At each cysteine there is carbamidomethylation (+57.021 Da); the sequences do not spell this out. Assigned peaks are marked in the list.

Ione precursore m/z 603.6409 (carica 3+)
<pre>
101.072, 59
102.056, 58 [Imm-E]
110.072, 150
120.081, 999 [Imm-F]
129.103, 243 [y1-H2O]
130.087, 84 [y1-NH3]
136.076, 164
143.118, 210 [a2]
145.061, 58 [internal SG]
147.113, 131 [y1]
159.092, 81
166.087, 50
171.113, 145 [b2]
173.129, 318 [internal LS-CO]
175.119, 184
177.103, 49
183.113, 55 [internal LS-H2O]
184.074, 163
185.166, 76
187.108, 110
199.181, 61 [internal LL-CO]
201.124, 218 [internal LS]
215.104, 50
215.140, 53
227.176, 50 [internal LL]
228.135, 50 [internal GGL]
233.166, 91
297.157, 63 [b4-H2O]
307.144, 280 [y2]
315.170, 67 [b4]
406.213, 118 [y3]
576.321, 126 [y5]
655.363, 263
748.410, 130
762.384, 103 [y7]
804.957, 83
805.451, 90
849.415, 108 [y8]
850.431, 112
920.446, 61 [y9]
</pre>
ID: VASGGLLSGFASGEGLVCK - 0.90
Modifications: only the fixed ones
Molecular formula: C78H129N21O26S
Mass error: -7.2 ppm
Matched intensity: 65%
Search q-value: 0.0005
From protein: Altered inheritance of mitochondria protein 24, mitochondrial (NCU04645, Q1K6G9)
Taxon: Neurospora crassa
Neutral mass: 1807.901 Da

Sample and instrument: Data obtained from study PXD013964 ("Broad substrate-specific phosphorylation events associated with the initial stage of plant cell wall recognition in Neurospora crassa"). Biological source: Neurospora crassa. Conditions of this sample: strain: FGSC 2489; genotype: wild type; medium: Vogel's salts, pre-grown on 2% sucrose; treatment: D-xylose; dose: 2 mM; time: 2 minute. Digestion was done with trypsin. These spectra were measured on Q Exactive.